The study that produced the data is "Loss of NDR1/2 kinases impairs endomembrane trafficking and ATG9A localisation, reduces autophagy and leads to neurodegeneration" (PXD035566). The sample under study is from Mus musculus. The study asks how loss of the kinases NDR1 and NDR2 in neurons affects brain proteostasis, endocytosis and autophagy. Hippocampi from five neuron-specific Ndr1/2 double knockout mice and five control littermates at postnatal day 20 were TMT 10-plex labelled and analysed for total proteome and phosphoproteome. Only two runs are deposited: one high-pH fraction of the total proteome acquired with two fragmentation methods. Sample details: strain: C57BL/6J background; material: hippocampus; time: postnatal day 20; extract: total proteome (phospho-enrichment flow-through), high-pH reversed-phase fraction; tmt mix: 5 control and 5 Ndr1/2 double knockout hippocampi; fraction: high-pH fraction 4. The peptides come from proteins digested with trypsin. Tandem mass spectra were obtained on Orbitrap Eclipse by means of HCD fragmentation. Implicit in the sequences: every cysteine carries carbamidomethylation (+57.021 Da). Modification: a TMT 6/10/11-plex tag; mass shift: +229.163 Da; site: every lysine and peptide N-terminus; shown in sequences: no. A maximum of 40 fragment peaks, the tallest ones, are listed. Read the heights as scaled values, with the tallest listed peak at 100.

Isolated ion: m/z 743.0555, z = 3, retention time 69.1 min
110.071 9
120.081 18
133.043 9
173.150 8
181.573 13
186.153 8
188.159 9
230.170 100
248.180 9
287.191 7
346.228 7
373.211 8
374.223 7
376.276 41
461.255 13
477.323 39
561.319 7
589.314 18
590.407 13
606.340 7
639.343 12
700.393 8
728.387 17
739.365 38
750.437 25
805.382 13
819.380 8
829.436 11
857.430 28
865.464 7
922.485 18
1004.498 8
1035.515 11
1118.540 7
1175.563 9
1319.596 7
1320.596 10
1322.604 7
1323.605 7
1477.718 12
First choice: GSSQREFNGLGDCLTK (99%)
Modifications: only the fixed ones; Elemental formula: C88[13C]8H157N25[15N]2O31S; Precursor error: -1.0 ppm; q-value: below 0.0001
Ion assignments: 120.081 imm F, 133.043 imm C(cam), 230.170 whole tag, 287.191 b1, 346.228 a2, 373.211 b5++, 374.223 b2, 376.276 y1, 461.255 b3, 477.323 y2, 561.319 a4, 589.314 b4, 590.407 y3, 728.387 b5-NH3, 739.365 b12++, 750.437 y4, 819.380 b13++, 857.430 b6-NH3, 865.464 y5, 922.485 y6, 1004.498 b7-NH3, 1118.540 b8-NH3, 1175.563 b9-NH3, 1477.718 b12